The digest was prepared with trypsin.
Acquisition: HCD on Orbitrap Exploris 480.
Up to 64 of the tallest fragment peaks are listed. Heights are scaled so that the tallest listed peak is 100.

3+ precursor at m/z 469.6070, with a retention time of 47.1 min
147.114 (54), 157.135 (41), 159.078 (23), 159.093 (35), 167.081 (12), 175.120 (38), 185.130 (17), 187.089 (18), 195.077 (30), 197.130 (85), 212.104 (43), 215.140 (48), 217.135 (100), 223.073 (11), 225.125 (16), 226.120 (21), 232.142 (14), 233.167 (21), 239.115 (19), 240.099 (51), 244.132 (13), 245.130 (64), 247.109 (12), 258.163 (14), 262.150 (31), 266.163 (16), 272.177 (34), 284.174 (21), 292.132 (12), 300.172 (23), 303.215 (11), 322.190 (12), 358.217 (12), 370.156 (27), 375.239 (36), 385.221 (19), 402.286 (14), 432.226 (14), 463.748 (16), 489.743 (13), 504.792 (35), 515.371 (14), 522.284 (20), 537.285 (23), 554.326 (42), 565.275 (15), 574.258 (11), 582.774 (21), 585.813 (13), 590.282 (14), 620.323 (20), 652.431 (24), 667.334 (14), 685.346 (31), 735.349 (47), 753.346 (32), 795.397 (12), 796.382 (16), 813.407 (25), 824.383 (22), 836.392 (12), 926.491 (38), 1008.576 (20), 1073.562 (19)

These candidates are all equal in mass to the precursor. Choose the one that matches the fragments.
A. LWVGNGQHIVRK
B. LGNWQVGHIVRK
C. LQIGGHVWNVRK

A, LWVGNGQHIVRK.

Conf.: 99%
Annotation: 147.114 y(1) | 303.215 y(2) | 402.286 y(3) | 515.371 y(4) | 652.431 y(5) | 1008.576 y(9) | 504.792 y(9)++ | 554.326 y(10)++ | 300.172 b(2) | 272.177 a(2) | 159.093 immonium W